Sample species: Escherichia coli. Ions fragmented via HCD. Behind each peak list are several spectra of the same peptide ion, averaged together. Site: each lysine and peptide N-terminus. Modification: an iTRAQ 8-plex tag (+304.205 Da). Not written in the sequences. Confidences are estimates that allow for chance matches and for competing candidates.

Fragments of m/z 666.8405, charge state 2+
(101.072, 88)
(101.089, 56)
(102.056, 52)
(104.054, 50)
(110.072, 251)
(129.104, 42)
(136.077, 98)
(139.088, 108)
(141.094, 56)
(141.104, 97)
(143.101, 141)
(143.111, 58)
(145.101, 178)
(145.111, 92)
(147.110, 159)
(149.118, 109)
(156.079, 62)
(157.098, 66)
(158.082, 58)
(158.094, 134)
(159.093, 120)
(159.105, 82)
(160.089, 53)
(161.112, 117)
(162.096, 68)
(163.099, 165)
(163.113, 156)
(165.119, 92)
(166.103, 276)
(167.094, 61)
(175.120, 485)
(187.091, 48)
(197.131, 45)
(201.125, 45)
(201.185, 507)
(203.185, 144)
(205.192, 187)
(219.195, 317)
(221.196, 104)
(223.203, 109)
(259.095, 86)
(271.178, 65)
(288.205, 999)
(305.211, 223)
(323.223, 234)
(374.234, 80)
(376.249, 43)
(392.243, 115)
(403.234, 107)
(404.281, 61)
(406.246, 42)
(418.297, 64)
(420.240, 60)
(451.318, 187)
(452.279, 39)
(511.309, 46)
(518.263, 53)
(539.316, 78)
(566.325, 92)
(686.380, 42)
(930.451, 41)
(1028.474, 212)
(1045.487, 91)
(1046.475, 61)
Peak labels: {"y1 +R": 175.120, "y2 +L": 288.205, "y3 +D": 403.234, "y4 +N(deam)": 518.263, "b1 +S": 392.243, "b2 +F": 539.316, "b3 +F": 686.380, "b5 +EN(deam)": 930.451, "b6 +D": 1045.487, "y1-NH3": 158.094, "y2-NH3": 271.178, "b6-NH3": 1028.474, "Imm-E": 102.056, "intact tag": 305.211, "b6+i": 1046.475}
Peptide call: SFFEN(deam)DLR
Confidence: very high, 99%
Elemental formula: C53[13C]7H89N14[15N]O19
Explained intensity: 33%
Residues the ladder does not order: none